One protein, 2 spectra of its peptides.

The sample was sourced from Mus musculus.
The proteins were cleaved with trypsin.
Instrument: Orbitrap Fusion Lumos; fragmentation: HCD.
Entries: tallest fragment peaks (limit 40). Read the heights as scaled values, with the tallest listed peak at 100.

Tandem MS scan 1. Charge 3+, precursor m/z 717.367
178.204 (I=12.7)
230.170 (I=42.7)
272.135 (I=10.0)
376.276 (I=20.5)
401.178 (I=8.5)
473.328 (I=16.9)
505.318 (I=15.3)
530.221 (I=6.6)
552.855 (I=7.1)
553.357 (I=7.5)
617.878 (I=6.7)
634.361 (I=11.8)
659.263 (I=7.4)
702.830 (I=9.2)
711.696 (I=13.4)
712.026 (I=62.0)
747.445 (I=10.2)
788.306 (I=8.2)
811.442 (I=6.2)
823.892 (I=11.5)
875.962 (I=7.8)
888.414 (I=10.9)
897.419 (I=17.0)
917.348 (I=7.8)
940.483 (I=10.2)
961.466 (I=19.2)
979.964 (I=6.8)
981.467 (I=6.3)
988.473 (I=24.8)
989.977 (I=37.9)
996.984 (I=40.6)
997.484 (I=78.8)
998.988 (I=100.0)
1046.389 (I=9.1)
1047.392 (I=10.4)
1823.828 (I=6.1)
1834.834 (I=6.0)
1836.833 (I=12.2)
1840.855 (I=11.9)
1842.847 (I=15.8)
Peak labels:
376.276,y1+
505.318,y2+
634.361,y3+
747.445,y4+
552.855,y5++
272.135,b2+
401.178,b3+
530.221,b4+
659.263,b5+
788.306,b6+
917.348,b7+
1046.389,b8+
711.696,p-NH3+++
230.170,whole tag
553.357,y5++ 13C
1047.392,b8+ 13C
Proposed peptides:
  RDEEEEEEK(+229.16)LEEK(+229.16), secure

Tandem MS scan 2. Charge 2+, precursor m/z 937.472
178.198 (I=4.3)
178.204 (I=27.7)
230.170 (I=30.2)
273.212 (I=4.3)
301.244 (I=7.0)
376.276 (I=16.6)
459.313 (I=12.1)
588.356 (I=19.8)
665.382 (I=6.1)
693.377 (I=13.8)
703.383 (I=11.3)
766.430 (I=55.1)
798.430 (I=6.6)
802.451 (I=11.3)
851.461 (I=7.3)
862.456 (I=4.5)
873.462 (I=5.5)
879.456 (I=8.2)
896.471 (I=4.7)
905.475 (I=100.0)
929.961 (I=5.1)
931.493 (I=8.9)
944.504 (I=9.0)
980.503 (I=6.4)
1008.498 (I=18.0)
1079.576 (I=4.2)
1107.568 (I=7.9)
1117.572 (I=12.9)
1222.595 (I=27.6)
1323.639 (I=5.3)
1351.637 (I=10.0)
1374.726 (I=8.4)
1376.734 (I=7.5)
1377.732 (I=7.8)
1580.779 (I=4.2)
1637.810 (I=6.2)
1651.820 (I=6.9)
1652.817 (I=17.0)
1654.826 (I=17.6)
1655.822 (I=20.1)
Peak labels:
376.276,y1+
798.430,y9++
693.377,b4+
879.456,b5+
1008.498,b6+
1107.568,b7+
1222.595,b8+
1351.637,b9+
459.313,y2-CH4SO+
588.356,y3-CH4SO+
703.383,y4-CH4SO+
802.451,y5-CH4SO+
931.493,y6-CH4SO+
1117.572,y7-CH4SO+
766.430,y9-CH4SO++
665.382,a4+
851.461,a5+
980.503,a6+
1079.576,a7+
1323.639,a9+
905.475,p-CH4SO++
230.170,whole tag
Proposed peptides:
  YDGK(+229.16)WEVDEM(+15.99)K(+229.16), secure

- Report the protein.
  Calnexin (Canx, P35564).

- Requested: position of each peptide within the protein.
  YDGKWEVDEMK (101-111), RDEEEEEEKLEEK (538-550).

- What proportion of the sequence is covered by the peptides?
  Coverage by residue: 24 of 591 (4%).